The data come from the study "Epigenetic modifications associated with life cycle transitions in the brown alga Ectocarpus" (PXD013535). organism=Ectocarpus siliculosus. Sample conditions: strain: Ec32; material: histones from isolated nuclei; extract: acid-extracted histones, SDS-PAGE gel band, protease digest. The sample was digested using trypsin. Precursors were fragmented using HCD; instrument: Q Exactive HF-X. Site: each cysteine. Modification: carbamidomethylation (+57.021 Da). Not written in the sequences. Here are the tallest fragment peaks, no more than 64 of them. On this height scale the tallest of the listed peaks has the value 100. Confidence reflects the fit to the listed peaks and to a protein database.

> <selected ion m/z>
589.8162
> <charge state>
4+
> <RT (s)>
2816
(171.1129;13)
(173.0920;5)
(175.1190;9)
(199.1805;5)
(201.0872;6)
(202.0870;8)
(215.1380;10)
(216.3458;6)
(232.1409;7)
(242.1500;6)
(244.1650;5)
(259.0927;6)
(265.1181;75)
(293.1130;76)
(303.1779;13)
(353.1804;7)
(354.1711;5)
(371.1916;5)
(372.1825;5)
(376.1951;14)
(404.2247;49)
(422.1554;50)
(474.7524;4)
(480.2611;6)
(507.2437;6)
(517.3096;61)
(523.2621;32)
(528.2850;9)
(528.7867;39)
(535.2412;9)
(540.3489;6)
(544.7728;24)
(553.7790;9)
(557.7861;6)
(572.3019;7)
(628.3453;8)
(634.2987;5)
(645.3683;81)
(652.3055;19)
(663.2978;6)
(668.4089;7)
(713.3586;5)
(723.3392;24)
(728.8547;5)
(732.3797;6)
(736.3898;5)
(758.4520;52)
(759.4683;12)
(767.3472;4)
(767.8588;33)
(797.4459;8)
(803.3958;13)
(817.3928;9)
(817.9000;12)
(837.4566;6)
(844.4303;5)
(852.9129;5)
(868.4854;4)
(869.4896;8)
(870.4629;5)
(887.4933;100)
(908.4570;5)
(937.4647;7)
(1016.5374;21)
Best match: AVIGTVELAKEEM(ox)TAEGAPKAPK
Probability: 0.90
Theoretical neutral mass: 2355.2356 Da
Precursor error: +0.1 ppm
Bonds covered: 7 of 22
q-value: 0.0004
Organism: Ectocarpus siliculosus
Neutral mass: 2355.236 Da
Peaks accounted for:
* 171.1129 = b2
* 797.4459 = y8
* 668.4089 = y7
* 540.3489 = y5
* 244.1650 = y2
* 908.4570 = y17++
* 868.4854 = y9
Probable co-eluting peptide: KAGDVTYADVRGDEGVAEFSNR, 4+, precursor 589.78. Ions: y1 175.1190, y3 376.1951, y4 523.2621, b6 572.3019, y5 652.3055, y6 723.3392